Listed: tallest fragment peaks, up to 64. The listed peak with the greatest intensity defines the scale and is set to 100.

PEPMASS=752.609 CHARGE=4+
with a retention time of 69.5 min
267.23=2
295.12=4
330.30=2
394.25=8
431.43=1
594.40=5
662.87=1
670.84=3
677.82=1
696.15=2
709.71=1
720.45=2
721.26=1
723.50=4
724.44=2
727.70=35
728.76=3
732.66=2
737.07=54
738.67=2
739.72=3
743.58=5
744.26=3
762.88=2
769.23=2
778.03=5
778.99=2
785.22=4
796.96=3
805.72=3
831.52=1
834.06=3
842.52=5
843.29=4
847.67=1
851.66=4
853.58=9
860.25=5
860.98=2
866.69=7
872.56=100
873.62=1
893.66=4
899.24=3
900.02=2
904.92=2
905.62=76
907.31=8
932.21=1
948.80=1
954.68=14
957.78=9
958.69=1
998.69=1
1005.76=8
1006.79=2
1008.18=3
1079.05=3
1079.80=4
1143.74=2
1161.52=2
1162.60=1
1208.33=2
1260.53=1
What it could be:
  M[+15.9949]FVGGLRDTTTEDDVREAFQEYGNIK [high, 99%]
Chemical formula: C129H199N35O46S; Cleavages seen: 14 of 25; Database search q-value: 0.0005; Neutral mass: 3006.407 Da; Stretches of unproven order: M1-F2, G5-T9, V15-R16, E17-A18, Y22-K26
Fragment ions:
ion	m/z
y23(3+)	872.56
b16(2+)	905.62
y12(2+)	727.70
y16(2+)	957.78
y22(3+)	853.58
b3	394.25
b18(2+)	1005.76
y15(2+)	907.31
y14(2+)	842.52
b14(2+)	778.03
y5	594.40
y7	851.66
b2	295.12
y13(2+)	785.22
y6	723.50
y17(2+)	1008.18
b19(2+)	1079.05
b13(2+)	720.45
a2	267.23
y6 M+1	724.44

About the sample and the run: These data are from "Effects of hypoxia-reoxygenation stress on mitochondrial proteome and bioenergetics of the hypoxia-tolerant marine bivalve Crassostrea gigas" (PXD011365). Sample origin: Magallana gigas. Experimental condition: material: gill mitochondria. Proteins were proteolysed with trypsin. Fragmentation by CID. The fragment scans are low resolution (about ±0.5 m/z).